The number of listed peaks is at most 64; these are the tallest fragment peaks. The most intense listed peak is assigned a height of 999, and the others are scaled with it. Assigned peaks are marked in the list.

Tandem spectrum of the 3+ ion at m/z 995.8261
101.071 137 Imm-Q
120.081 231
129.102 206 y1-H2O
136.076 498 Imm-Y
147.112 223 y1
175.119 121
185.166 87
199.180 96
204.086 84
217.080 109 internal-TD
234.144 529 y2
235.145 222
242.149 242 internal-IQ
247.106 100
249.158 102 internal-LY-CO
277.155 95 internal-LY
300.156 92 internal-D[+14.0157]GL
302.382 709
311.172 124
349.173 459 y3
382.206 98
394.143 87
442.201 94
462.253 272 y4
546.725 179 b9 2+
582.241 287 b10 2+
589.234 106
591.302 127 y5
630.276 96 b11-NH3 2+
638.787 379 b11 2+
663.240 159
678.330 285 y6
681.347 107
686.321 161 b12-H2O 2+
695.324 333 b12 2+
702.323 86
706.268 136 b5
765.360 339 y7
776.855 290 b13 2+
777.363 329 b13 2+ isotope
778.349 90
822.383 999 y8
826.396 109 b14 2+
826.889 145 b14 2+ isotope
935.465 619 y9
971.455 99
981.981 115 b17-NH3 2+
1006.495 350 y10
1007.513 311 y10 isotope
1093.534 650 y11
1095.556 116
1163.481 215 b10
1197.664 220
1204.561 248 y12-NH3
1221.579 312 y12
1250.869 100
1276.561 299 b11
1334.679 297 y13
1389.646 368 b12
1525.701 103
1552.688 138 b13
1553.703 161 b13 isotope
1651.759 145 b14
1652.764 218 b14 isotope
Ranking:
#1 MREC[+57.0215]D[+14.0157]GLTDALLYVIQSALGSSEIDSK | doubtful, 30%
#2 MRE[+14.0157]C[+57.0215]DGLTDALLYVIQSALGSSEIDSK | doubtful, 30%
#3 MR[+14.0157]EC[+57.0215]DGLTDALLYVIQSALGSSEIDSK | doubtful, 25%

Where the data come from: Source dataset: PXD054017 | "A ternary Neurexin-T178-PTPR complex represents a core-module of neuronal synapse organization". Organisms in this study: Mus musculus and Rattus norvegicus. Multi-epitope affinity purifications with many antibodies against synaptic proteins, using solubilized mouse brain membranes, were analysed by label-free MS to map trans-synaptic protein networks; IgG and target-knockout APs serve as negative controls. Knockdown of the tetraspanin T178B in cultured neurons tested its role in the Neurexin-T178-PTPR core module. Sample conditions: material: brain membrane fraction; treatment: none (input membranes); method: Q Exactive HF-X, HCD top25. The peptides result from digestion with trypsin. The fragmentation method was HCD.